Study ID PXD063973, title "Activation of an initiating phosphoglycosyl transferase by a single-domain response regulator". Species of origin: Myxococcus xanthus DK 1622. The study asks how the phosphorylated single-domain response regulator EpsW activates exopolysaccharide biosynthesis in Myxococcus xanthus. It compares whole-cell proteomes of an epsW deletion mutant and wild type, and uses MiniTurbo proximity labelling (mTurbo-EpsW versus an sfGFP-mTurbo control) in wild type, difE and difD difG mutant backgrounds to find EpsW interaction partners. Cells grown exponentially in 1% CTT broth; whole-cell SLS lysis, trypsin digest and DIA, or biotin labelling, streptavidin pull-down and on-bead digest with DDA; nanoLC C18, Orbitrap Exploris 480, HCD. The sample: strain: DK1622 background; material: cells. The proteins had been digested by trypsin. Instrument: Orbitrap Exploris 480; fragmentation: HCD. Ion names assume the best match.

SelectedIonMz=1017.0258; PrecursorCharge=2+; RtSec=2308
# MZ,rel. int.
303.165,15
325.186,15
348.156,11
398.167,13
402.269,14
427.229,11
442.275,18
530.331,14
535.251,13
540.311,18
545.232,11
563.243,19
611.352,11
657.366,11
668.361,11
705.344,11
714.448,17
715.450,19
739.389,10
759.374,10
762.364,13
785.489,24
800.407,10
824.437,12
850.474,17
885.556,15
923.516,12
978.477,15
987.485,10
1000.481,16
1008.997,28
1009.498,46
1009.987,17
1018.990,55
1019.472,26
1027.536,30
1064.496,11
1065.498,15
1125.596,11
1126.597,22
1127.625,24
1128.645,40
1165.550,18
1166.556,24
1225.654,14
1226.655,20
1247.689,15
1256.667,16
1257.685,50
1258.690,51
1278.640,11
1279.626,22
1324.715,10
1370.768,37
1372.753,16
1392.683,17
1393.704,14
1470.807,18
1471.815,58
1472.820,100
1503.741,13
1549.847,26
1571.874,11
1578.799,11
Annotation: y8 785.489, y11 1127.625, b6 563.243, y14 1470.807, y7 714.448, y12 1256.667, y4 402.269, y5 530.331, a6 535.251, b15 1503.741, b6-H2O 545.232, b8-H2O 759.374
Putative peptide: GDFSGVTLEDQVAALQALAK 90%
Modifications: none
Chemical formula: C89H145N23O31
Theoretical neutral mass: 2032.0477 Da
Matched intensity: 15%
Source protein: Peptidase, S9B (Dipeptidyl peptidase IV) subfamily (MXAN_6038, Q1CZK0)
Location: 567-586
Protein's organism: Myxococcus xanthus